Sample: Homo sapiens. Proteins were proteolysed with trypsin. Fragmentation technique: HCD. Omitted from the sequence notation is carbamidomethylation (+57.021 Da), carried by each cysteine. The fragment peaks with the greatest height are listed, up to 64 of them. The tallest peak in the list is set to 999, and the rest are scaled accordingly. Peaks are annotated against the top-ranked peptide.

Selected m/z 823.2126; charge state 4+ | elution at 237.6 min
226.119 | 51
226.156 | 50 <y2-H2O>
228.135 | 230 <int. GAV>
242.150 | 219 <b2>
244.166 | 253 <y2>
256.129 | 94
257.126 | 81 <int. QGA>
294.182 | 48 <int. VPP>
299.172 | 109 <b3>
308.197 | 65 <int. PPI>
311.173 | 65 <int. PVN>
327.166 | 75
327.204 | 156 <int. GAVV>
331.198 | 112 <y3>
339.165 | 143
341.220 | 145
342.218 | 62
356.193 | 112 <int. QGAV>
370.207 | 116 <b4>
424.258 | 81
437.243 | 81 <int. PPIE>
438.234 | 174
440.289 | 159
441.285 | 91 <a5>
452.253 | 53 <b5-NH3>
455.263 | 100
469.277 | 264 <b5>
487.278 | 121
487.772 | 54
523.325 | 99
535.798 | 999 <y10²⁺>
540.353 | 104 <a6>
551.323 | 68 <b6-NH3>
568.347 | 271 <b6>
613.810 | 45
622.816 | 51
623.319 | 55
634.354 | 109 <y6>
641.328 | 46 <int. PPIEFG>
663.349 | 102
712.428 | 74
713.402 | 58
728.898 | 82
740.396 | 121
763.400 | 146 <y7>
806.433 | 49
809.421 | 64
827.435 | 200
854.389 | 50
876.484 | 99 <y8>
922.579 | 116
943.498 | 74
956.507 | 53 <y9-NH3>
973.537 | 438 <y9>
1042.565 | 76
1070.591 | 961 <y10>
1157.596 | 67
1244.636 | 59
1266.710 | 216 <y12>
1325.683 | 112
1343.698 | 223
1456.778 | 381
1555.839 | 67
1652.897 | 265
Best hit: LQGAVVPPVNGVEIHVDSVLPVPPIEFGVSPK (fairly confident)
Formula: C153H245N37O43
Calculated monoisotopic mass: 3288.8122 Da
Error: +2.8 ppm
Taxon: Homo sapiens
Measured neutral mass: 3288.821 Da
Order not fixed by the main ion series: L1-Q2, P7-L20, P21-V22, F27-V29, P31-K32